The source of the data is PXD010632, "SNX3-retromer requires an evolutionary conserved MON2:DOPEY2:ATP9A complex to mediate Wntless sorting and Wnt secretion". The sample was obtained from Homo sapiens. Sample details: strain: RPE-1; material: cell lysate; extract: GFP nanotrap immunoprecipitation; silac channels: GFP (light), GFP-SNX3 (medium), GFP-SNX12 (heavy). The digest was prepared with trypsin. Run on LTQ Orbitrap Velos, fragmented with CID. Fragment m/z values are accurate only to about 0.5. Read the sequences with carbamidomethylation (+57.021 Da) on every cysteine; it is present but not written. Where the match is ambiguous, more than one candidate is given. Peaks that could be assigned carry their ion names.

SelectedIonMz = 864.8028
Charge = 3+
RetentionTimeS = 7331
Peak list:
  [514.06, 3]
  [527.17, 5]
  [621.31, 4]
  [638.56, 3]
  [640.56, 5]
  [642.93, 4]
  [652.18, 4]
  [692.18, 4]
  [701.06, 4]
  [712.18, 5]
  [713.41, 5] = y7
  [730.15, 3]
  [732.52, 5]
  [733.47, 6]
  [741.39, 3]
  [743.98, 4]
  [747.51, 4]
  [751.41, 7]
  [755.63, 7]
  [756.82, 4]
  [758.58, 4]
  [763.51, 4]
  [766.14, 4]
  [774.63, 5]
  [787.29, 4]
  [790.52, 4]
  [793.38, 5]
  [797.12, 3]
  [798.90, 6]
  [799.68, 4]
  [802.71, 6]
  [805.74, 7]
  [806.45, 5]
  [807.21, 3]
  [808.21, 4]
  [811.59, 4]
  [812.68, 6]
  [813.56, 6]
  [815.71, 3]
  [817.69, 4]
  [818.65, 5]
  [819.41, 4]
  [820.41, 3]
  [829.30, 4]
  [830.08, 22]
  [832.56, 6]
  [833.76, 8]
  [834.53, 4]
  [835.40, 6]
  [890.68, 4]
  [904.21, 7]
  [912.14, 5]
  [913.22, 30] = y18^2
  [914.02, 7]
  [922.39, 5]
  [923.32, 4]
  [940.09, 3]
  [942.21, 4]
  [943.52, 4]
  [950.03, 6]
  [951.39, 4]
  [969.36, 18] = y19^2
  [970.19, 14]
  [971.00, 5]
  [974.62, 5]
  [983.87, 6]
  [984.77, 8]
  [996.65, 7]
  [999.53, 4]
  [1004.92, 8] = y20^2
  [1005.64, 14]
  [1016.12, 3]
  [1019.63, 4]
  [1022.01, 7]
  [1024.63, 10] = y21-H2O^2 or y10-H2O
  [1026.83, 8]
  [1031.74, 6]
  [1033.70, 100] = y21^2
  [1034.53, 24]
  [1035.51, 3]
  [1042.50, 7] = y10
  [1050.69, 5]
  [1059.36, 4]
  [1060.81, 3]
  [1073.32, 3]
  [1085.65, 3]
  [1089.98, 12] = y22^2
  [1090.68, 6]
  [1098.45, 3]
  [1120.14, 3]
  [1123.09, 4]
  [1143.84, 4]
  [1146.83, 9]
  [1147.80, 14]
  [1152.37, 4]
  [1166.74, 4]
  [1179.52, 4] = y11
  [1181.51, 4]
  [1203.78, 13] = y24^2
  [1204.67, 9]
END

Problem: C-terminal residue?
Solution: Arginine, symbol R.

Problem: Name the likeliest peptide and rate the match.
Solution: SVLNLGALLTTSATAHETVATGEGLR(+10), probability 99%

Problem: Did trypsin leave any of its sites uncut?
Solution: Missed cleavages: none.

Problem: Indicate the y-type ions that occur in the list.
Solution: y7, y10, y11, y18, y19, y20, y21, y22 and y24.

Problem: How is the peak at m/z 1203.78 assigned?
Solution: The signal at m/z 1203.78 corresponds to y24^2, namely the last 24 residues (LNLGALLTTSATAHETVATGEGLR), charge 2+.

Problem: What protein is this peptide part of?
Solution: Tripartite motif-containing protein 3 (TRIM3, O75382), residues 308 to 333.